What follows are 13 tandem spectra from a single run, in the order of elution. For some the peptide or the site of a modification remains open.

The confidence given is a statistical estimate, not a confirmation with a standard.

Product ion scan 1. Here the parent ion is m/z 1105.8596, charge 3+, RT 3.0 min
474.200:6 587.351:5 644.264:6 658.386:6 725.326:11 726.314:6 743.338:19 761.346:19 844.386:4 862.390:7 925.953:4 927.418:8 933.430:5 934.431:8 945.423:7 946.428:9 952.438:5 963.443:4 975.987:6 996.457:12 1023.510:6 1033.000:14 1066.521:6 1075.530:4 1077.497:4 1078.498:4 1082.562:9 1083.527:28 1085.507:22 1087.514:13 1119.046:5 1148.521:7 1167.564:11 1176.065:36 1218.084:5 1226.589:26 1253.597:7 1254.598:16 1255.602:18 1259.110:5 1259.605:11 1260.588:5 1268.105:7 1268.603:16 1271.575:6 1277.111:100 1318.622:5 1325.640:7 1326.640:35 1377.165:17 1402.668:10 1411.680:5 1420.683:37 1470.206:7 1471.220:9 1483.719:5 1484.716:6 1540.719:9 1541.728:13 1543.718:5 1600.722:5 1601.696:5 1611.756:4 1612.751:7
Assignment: MDQVSTVTTNATNTFDSFATVVEDVTNHIR with an M+2 precursor (fairly confident, 90%)
Elemental formula: C140H221N39O52S
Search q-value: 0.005
Explained peaks: y9 1082.562; y17++ 975.987; y18++ 1033.000; y19++ 1083.527; y20++ 1119.046; y21++ 1176.065; y22++ 1226.589; y23++ 1277.111; y24++ 1326.640; y25++ 1377.165; y26++ 1420.683; y27++ 1470.206; b4 474.200; b7 761.346; b8 862.390; b9 963.443; b10 1077.497; b11 1148.521; y21-NH3++ 1167.564; y22-NH3++ 1218.084; y23-H2O++ 1268.105; y23-NH3++ 1268.603; y26-H2O++ 1411.680; b6-H2O 644.264; b7-H2O 743.338; b8-H2O 844.386; b9-H2O 945.423; b9-NH3 946.428; b10 13C 1078.498

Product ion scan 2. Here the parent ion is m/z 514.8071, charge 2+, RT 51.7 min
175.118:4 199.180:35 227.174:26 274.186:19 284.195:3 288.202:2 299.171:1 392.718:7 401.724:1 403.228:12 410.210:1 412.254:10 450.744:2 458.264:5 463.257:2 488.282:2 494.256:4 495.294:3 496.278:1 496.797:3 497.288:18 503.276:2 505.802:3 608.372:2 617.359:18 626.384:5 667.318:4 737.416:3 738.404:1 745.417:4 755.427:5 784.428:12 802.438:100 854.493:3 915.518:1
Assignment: LIGQTIQ(deam)VR (confident, 99%)
Elemental formula: C45H81N13O14
Error: -2.9 ppm
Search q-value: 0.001
Explained peaks: y1 175.118; y2 274.186; y3 403.228; y5 617.359; y6 745.417; y7 802.438; y7++ 401.724; y8 915.518; y8++ 458.264; b2 227.174; b3 284.195; b4 412.254; b6 626.384; b7 755.427; b8 854.493; y7-H2O 784.428; y7-H2O++ 392.718; b5-H2O 495.294; b5-NH3 496.278; b6-H2O 608.372; b7-H2O 737.416; b7-NH3 738.404; a2 199.180; p-H2O++ 505.802; int IGQ 299.171

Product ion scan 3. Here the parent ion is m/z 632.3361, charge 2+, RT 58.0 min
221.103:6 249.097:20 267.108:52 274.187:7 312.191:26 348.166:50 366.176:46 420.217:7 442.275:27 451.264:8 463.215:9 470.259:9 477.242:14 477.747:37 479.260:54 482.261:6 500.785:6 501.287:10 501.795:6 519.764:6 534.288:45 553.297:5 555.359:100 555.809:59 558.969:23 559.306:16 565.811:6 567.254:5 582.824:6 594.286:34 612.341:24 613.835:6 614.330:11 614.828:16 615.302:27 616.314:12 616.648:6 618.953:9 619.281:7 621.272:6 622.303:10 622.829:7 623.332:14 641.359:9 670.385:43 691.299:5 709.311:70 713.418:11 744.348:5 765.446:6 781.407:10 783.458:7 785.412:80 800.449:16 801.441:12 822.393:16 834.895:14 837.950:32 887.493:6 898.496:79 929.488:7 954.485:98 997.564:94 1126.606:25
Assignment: HQ(deam)VIN(deam)DLPLGR (confident, 99%)
Elemental formula: C55H90N16O18
Error: -3.4 ppm
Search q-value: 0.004
Explained peaks: y4 442.275; y5 555.359; y6 670.385; y7 785.412; y8 898.496; y9 997.564; y10 1126.606; b2 267.108; b3 366.176; b4 479.260; b5 594.286; b6 709.311; b7 822.393; b2-H2O 249.097; b3-H2O 348.166; b6-H2O 691.299; a4 451.264; p-H2O++ 623.332

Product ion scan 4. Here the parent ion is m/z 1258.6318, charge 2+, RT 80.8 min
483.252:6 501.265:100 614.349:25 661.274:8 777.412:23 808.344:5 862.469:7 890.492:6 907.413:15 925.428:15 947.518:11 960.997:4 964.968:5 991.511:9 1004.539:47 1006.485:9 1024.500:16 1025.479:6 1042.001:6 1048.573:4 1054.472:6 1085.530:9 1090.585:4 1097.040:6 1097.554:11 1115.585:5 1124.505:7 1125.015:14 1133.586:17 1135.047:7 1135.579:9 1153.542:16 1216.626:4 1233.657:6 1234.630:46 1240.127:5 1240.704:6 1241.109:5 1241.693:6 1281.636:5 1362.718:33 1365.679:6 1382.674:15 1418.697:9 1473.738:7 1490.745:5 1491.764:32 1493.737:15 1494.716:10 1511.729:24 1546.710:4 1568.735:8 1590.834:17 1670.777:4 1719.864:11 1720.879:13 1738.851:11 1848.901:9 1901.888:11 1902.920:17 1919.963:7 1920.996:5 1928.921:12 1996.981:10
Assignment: VFVSYAEEVEKTQ(deam)GGLYIPDAAK with an M+1 precursor (fairly confident, 90%)
Elemental formula: C115H175N25O38
Explained peaks: y5 501.265; y6 614.349; y7 777.412; y8 890.492; y9 947.518; y10 1004.539; y11 1133.586; y12 1234.630; y13 1362.718; y14 1491.764; y15 1590.834; y16 1719.864; y17 1848.901; y18 1919.963; y19++ 1042.001; y20++ 1085.530; y21++ 1135.047; b8 925.428; b9 1024.500; b10 1153.542; b11 1281.636; b12 1382.674; b13 1511.729; b14 1568.735; b16 1738.851; b17 1901.888; y5-H2O 483.252; y11-H2O 1115.585; y12-H2O 1216.626; y14-H2O 1473.738; y18-NH3 1902.920; b8-H2O 907.413; b9-H2O 1006.485; b12-NH3 1365.679; b13-H2O 1493.737; b13-NH3 1494.716; b18-H2O 1996.981; y16 13C 1720.879

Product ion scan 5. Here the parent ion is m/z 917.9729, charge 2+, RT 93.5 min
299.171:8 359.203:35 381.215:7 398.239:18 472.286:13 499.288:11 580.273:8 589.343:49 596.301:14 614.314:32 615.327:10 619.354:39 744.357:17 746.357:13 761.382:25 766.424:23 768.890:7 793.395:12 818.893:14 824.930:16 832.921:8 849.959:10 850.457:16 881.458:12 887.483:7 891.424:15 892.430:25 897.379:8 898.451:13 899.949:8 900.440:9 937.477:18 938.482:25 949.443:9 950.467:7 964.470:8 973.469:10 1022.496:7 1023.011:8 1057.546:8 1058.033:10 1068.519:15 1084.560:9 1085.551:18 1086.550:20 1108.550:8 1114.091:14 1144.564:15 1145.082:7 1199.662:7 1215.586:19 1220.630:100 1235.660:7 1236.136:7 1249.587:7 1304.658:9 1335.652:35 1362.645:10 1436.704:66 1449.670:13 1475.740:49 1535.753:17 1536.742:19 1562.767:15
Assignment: GQLVTDPN(deam)ELFFLSPR with an M+1 precursor (fairly confident, 90%)
Elemental formula: C84H128N20O26
Explained peaks: y3 359.203; y4 472.286; y5 619.354; y6 766.424; y10 1220.630; y11 1335.652; y12 1436.704; y14++ 824.930; b3 299.171; b4 398.239; b5 499.288; b6 614.314; b10 1068.519; b11 1215.586; b12 1362.645; b13 1475.740; b14 1562.767; b4-NH3 381.215; b6-H2O 596.301

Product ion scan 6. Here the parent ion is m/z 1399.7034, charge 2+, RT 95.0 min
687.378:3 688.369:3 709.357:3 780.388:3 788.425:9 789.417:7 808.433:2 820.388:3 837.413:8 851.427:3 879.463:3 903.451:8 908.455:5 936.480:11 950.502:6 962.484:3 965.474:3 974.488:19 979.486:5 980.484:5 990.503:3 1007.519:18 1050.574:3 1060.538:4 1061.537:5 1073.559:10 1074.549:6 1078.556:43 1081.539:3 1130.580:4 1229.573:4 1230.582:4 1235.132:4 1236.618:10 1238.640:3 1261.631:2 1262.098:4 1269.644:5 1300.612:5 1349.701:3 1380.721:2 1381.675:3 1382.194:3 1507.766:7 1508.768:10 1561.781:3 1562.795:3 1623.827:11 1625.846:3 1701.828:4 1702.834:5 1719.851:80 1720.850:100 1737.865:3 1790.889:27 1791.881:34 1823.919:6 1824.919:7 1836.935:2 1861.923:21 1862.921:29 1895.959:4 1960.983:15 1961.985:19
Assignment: FEYVQGIVAAPDGTLYVADTGNDLIR with an M+1 precursor (fairly confident, 90%)
Elemental formula: C126H193N31O41
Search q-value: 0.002
Explained peaks: y6 687.378; y7 788.425; y8 903.451; y9 974.488; y10 1073.559; y11 1236.618; y12 1349.701; y14 1507.766; y16 1719.851; y17 1790.889; y18 1861.923; y19 1960.983; b7 837.413; b8 936.480; b9 1007.519; b10 1078.556; b15 1561.781; b17 1823.919; y16-H2O 1701.828; y16-NH3 1702.834; y16-H2O++ 851.427; b7-NH3 820.388; b10-H2O 1060.538; b10-NH3 1061.537; y14 13C 1508.768; b15 13C 1562.795; y16 13C 1720.850; y17 13C 1791.881; b17 13C 1824.919; y18 13C 1862.921; y19 13C 1961.985

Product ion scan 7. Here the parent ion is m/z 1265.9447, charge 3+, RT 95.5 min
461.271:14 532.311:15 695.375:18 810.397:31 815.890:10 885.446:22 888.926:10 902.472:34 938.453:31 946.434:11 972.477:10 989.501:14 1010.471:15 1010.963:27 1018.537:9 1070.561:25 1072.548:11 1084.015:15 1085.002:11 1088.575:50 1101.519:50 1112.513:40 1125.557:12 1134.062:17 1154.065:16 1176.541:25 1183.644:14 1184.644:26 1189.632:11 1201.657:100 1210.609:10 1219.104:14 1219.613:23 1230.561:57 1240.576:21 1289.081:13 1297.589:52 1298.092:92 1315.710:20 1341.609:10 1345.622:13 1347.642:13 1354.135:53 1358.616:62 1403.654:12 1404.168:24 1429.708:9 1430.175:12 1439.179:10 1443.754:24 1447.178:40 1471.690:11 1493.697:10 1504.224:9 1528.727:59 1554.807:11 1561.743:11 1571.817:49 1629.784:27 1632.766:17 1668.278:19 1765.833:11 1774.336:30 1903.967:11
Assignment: LGVGAYNNLSVINQQGFQDFTGLQEYQDYANVTK with an M+1 precursor (confident, 99%)
Elemental formula: C169H252N44O56
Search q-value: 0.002
Explained peaks: y4 461.271; y5 532.311; y6 695.375; y7 810.397; y8 938.453; y9 1101.519; y10 1230.561; y11 1358.616; y12 1471.690; y13 1528.727; y14 1629.784; y15++ 888.926; y16++ 946.434; y17++ 1010.471; y18++ 1084.015; y19++ 1112.513; y20++ 1176.541; y21++ 1240.576; y22++ 1297.589; y23++ 1354.135; y24++ 1403.654; y25++ 1447.178; b9 902.472; b10 989.501; b11 1088.575; b12 1201.657; b13 1315.710; b14 1443.754; b15 1571.817; b18 1903.967; y11-NH3 1341.609; y22-NH3++ 1289.081; y23-NH3++ 1345.622; b9-NH3 885.446; b10-NH3 972.477; b11-H2O 1070.561; b12-H2O 1183.644; b12-NH3 1184.644; b15-NH3 1554.807; y22++ 13C 1298.092

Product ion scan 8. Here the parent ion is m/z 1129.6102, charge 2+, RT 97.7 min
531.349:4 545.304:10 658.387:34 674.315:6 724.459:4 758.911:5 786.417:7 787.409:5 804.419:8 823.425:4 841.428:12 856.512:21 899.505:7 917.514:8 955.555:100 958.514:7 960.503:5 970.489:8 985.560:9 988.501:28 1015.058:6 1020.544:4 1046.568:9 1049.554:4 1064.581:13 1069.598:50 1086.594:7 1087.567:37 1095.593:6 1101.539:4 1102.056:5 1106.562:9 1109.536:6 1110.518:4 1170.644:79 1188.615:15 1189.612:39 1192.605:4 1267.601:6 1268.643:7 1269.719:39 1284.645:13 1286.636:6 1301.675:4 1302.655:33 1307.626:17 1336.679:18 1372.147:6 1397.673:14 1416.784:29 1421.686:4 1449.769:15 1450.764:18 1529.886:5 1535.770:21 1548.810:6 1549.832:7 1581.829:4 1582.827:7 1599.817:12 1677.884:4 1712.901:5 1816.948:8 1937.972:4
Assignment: VQ(deam)LVGDDLFVTNPSILAEGIR with an M+1 precursor (fairly confident, 90%)
Elemental formula: C101H165N25O33
Explained peaks: y5 545.304; y6 658.387; y9 955.555; y10 1069.598; y11 1170.644; y12 1269.719; y13 1416.784; y14 1529.886; y17 1816.948; y18++ 958.514; y19++ 1015.058; b8 841.428; b9 988.501; b10 1087.567; b11 1188.615; b12 1302.655; b15 1599.817; b16 1712.901; b8-H2O 823.425; b9-H2O 970.489; b12-H2O 1284.645; b15-H2O 1581.829; a9 960.503; b11 13C 1189.612; b15-H2O 13C 1582.827

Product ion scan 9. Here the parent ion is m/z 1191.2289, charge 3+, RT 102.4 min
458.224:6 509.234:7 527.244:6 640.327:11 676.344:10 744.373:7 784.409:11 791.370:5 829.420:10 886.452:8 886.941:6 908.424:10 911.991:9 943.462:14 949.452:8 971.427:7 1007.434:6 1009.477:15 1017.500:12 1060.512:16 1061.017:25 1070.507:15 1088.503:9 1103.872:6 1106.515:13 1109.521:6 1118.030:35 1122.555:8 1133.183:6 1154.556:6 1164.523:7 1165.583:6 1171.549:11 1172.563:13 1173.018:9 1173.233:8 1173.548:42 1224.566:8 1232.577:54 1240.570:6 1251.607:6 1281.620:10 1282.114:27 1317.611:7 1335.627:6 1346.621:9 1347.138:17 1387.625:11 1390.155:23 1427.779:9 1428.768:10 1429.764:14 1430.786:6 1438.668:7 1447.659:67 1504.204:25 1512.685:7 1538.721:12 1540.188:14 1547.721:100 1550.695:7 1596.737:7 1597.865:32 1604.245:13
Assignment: SSSTISIDSEVTQDSFNNGIVHEITTMELAGMR with an M+2 precursor (confident, 99%)
Elemental formula: C148H241N41O57S2
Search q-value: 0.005
Explained peaks: y8 908.424; y9 1009.477; y10 1122.555; y11 1251.607; y13++ 744.373; y15++ 829.420; y16++ 886.452; y17++ 943.462; y19++ 1060.512; y20++ 1118.030; y22++ 1232.577; y23++ 1282.114; y24++ 1346.621; y25++ 1390.155; y27++ 1504.204; y28++ 1547.721; b7 676.344; b8 791.370; b10 1007.434; b11 1106.515; b13 1335.627; b23++ 1224.566; b27++ 1447.659; b30++ 1604.245; y20-NH3++ 1109.521; y21-NH3++ 1173.548; y28-H2O++ 1538.721; b5-H2O 458.224; b11-H2O 1088.503; b13-H2O 1317.611; b27-H2O++ 1438.668; y19++ 13C 1061.017

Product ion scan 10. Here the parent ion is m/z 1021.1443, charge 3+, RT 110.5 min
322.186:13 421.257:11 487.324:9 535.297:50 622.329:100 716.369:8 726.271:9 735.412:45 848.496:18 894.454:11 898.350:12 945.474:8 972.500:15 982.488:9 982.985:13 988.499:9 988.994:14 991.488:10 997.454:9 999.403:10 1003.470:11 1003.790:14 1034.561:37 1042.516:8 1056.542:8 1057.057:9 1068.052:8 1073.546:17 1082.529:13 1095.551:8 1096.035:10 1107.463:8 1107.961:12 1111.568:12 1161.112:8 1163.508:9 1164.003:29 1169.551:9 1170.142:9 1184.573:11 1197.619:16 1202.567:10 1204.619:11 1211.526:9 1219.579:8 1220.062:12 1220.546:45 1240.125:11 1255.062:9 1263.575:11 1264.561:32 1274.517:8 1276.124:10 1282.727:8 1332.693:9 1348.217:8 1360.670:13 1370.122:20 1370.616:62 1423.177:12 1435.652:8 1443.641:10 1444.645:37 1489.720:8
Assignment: QMSTN(deam)YTATSSTGLQEYYGEILSNVFR (tentative, 50%); Q(deam)MSTNYTATSSTGLQEYYGEILSNVFR (doubtful, 25%); QMSTNYTATSSTGLQEYYGEILSNVFR with an M+1 precursor (doubtful, 10%)
Either deamidation, or the instrument picked a heavier isotope.
Explained peaks (best match): y2 322.186; y3 421.257; y4 535.297; y5 622.329; y6 735.412; y7 848.496; y9 1034.561; y10 1197.619; y11 1360.670; y12 1489.720; y15++ 894.454; y17++ 988.499; y19++ 1082.529; b6 726.271; b8 898.350; b9 999.403; b12 1274.517; b14 1444.645; y17++ 13C 988.994

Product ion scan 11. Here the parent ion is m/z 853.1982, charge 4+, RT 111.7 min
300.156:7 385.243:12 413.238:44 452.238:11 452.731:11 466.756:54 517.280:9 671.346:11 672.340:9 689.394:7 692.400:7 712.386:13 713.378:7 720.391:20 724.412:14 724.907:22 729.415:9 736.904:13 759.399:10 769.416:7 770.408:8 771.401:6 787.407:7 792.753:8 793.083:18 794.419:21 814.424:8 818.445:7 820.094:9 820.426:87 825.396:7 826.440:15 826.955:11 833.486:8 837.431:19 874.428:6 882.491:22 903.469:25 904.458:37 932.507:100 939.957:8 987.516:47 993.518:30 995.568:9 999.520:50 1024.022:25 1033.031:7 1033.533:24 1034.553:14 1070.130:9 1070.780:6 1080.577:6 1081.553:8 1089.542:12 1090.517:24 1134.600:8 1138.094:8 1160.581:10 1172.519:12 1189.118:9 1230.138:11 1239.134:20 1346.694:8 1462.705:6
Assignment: ADLIPFN(deam)GLVYAESLKGSIGDLTTPPYDIISK with an M+1 precursor (tentative, 60%)
Explained peaks: y8 932.507; y8++ 466.756; y9++ 517.280; y10 1134.600; y28+++ 999.520; b3 300.156; b4 413.238; b21++ 1081.553; b22++ 1138.094; b24++ 1239.134; y6-H2O 720.391; b24-H2O++ 1230.138; a4 385.243

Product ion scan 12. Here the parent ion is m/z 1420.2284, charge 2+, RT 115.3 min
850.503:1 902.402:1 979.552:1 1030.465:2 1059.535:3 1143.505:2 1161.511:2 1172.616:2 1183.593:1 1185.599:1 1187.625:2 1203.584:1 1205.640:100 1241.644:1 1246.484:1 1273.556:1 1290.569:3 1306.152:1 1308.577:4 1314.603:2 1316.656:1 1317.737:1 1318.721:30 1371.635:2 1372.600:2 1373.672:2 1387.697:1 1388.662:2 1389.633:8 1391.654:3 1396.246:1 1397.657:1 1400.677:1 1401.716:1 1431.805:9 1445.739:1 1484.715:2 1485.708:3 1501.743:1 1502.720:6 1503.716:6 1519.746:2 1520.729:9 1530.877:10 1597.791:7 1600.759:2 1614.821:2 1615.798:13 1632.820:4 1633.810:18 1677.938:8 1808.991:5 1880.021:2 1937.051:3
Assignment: VQELSTEN(deam)GAMFVLLPEETFTQIIK with an M+1 precursor (fairly confident, 90%)
Elemental formula: C128H204N28O42S
Explained peaks: y7 850.503; y8 979.552; y10 1205.640; y11 1318.721; y12 1431.805; y13 1530.877; y14 1677.938; y15 1808.991; y16 1880.021; y17 1937.051; y22++ 1241.644; y23++ 1306.152; b8 902.402; b10 1030.465; b11 1161.511; b12 1308.577; b14 1520.729; b15 1633.810; y10-H2O 1187.625; b11-H2O 1143.505; b12-H2O 1290.569; b13-H2O 1389.633; b14-H2O 1502.720; b14-NH3 1503.716; b15-H2O 1615.798

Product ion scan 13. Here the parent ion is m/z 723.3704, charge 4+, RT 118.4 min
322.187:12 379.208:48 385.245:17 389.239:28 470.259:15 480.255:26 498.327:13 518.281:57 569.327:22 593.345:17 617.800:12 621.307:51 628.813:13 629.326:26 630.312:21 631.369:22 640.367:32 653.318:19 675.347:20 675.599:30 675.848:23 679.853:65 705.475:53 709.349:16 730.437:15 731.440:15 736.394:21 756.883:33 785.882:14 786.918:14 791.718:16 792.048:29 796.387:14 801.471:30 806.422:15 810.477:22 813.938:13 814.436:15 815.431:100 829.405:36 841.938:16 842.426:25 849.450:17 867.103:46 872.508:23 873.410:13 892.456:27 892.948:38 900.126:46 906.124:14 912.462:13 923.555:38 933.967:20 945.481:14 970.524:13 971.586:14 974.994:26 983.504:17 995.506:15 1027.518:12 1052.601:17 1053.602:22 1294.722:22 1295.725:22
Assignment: TAVILDDMIDTAGTITQ(deam)GAQAAIDAGAKR with an M+2 precursor (doubtful, 25%); TAVILDDMIDTAGTITQGAQ(deam)AAIDAGAKR with an M+2 precursor (doubtful, 20%)
Explained peaks (best match): y13++ 629.326; y14++ 679.853; y15++ 736.394; y16++ 786.918; y17++ 815.431; y27+++ 906.124; b4 385.245; b5 498.327; y17-H2O++ 806.422; y18-H2O++ 841.938; y18-NH3++ 842.426; y19-H2O++ 892.456; y19-NH3++ 892.948

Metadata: Digestion was done with trypsin. The spectra come from LTQ Orbitrap Velos, and fragmentation was by CID.